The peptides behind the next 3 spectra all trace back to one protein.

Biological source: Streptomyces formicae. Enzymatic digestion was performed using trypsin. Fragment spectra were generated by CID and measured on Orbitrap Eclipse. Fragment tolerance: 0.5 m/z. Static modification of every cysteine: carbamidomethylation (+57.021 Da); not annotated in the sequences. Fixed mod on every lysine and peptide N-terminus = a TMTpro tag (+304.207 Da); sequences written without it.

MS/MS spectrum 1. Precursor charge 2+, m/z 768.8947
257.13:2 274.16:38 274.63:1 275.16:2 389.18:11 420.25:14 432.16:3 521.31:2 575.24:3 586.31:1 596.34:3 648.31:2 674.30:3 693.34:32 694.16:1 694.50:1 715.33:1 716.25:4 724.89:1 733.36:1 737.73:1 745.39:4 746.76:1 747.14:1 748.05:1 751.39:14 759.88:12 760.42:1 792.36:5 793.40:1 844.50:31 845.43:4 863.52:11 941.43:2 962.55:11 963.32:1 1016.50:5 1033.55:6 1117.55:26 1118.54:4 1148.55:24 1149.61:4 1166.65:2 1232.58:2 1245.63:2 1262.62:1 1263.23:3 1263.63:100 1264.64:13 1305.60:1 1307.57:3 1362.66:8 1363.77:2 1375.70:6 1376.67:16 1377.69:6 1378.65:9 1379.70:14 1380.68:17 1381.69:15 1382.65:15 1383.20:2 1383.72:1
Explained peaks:
y2 +VR	274.16
y3 +D	389.18
y5 +AD	575.24
y6 +V	674.30
y7 +A	745.39
y8 +V	844.50
y10 +GD	1016.50
y11 +T	1117.55
b1 +D	420.25
b2 +T	521.31
b4 +GD	693.34
b5 +V	792.36
b6 +A	863.52
b7 +V	962.55
b8 +A	1033.55
b9 +D	1148.55
b10 +D	1263.63
b11 +V	1362.66
y2-NH3	257.13
b10-H2O	1245.63
precursor-H2O^2	759.88
b4 isotope	694.16
b5 isotope	793.40
y11 isotope	1118.54
b9 isotope	1149.61
b10 isotope	1264.64
b11 isotope	1363.77
Interpretation: DTGDVAVADDVR 99%

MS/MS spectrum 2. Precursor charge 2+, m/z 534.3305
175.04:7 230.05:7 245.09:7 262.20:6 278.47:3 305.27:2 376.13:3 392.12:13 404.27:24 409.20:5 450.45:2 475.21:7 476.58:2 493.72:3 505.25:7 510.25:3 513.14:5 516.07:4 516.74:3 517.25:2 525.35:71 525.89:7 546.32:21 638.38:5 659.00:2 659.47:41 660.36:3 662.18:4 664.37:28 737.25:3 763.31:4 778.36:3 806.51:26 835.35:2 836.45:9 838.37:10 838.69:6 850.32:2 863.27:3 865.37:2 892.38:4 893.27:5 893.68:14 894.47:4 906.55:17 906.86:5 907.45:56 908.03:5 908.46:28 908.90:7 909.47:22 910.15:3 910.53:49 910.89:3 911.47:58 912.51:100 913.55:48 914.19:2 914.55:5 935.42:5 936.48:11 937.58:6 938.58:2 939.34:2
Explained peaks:
y1 +R	175.04
y2 +S	262.20
y3 +F	409.20
y6 +AAL	664.37
b1 +V	404.27
b3 +AA	546.32
b4 +L	659.47
b5 +F	806.51
b6 +S	893.68
y2-NH3	245.09
y3-NH3	392.12
y4-NH3	505.25
precursor-H2O^2	525.35
b4 isotope	660.36
Interpretation: VAALFSR 99%

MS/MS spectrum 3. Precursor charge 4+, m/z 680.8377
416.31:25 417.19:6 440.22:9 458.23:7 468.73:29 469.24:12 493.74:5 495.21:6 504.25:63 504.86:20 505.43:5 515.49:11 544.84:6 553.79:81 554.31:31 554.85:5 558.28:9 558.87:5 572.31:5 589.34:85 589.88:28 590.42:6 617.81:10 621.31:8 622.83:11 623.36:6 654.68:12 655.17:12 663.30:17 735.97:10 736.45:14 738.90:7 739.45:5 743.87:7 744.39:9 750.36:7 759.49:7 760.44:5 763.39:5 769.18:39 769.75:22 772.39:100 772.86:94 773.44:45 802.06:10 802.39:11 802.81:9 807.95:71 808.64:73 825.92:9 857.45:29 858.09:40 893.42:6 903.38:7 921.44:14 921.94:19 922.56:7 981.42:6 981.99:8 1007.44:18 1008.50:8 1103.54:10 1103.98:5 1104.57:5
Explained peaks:
y4	416.31
y7 +DEV	759.49
y8^2 +R	458.23
y9^2 +A	493.74
y10^2 +E	558.28
y11^2 +E	622.83
y13^2 +EL	743.87
y14^2 +G	772.39
y15^2 +A	807.95
y16^2 +V	857.45
y18^2 +GA	921.94
b4	621.31
b5 +E	750.36
b8 +EGA	1007.44
b13^2	738.90
b16^2 +EEA	903.38
b17^2 +R	981.42
b19^2 +DE	1103.54
y5 or y14^3	515.49
y4 isotope	417.19
b8 isotope	1008.50
Interpretation: GSGDEEGAVAGELEEARDEVVAAR 99%

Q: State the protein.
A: Uncharacterized protein (KY5_1928c, A0A291Q612).

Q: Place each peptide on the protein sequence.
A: VAALFSR (32-38), GSGDEEGAVAGELEEARDEVVAAR (39-62), DTGDVAVADDVR (63-74).

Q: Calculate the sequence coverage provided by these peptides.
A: covered=43; length=146 residues; coverage=29%